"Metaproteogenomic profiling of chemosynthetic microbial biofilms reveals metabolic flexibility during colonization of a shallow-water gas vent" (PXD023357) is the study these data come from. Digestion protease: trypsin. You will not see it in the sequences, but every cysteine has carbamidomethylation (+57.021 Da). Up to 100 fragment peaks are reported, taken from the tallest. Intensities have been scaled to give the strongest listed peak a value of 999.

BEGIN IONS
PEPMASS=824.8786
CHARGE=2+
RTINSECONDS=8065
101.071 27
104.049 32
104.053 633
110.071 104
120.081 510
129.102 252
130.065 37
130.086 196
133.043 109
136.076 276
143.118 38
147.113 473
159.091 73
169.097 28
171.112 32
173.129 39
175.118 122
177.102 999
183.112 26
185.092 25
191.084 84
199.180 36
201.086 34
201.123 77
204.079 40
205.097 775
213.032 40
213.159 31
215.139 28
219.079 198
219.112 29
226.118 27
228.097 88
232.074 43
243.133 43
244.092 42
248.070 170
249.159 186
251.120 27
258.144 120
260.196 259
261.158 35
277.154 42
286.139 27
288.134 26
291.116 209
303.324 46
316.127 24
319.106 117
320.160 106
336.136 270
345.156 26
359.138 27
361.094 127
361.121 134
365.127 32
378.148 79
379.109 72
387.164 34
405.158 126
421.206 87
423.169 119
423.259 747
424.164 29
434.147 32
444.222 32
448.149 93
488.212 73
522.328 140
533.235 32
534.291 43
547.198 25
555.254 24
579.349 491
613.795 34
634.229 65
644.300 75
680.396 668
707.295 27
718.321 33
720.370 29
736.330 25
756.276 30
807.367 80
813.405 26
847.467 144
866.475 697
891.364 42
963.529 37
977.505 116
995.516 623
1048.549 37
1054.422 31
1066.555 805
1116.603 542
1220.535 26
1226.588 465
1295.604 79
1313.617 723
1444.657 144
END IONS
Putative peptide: GFMSCAEWTGVYIK (0.99)
Mods: only the fixed ones | Theoretical neutral mass: 1647.7425 Da | Precursor mass error: +0.1 ppm | Intensity explained: 80% | Bonds covered: 12 of 13 | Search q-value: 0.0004 | Precursor neutral mass: 1647.743 Da
Annotated peaks: immonium M (104.05) | immonium F (120.08) | y1-H2O (129.10) | y1-NH3 (130.09) | immonium C(cam) (133.04) | immonium Y (136.08) | y1 (147.11) | immonium W (159.09) | a2 (177.10) | internal MS-CO (191.08) | internal AE (201.09) | internal CA-CO (204.08) | b2 (205.10) | internal MS (219.08) | internal CA (232.07) | internal SC (248.07) | internal YI-CO (249.16) | internal TGV (258.14) | y2 (260.20) | internal YI (277.15) | internal WT (288.13) | internal EW (316.13) | internal SCA (319.11) | internal GVY (320.16) | b3 (336.14) | internal WTG (345.16) | internal MSC (379.11) | internal AEW (387.16) | b4-H2O (405.16) | internal TGVY (421.21) | b4 (423.17) | y3 (423.26) | internal WTGV (444.22) | internal SCAE (448.15) | internal AEWT (488.21) | y4 (522.33) | internal CAEW (547.20) | y5 (579.35) | y10^2 (613.80) | y6 (680.40) | y7 (866.48) | y8-H2O (977.51) | y8 (995.52) | y9-H2O (1048.55) | y9 (1066.56) | y10 (1226.59) | y11-H2O (1295.60) | y11 (1313.62) | y12 (1444.66)